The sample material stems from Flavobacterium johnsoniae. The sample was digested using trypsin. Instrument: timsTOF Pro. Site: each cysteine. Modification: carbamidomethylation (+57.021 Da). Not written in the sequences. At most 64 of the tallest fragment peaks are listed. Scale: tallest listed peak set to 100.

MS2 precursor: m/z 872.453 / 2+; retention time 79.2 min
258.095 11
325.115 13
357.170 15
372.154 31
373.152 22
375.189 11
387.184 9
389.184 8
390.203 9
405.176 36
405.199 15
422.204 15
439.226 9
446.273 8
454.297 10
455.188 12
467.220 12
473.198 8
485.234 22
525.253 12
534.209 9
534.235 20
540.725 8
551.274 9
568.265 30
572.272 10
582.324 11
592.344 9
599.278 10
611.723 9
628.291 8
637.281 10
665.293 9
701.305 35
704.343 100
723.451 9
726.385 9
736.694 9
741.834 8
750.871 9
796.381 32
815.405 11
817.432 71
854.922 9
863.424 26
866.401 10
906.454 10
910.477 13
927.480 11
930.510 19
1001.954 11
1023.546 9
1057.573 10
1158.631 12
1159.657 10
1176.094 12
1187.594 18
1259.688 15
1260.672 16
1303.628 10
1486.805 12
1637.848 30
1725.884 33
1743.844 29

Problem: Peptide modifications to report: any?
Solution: Modifications to report: none.

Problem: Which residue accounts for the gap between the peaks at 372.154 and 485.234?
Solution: Between the peaks lies a gap of 113.080, matching leucine or isoleucine (L/I), for which the residue mass is 113.084.

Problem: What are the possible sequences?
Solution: EQNITDLIIGLEEEK
Match confidence: 0.99

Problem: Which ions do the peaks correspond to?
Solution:
372.154: b3
387.184: y3-H2O
405.199: y3
467.220: b4-H2O
485.234: b4
534.235: y4
568.265: b5-H2O
701.305: b6
704.343: y6
796.381: b7-H2O
817.432: y7
927.480: b8
930.510: y8
1023.546: b9-NH3
1158.631: y10
1259.688: y11
1486.805: y13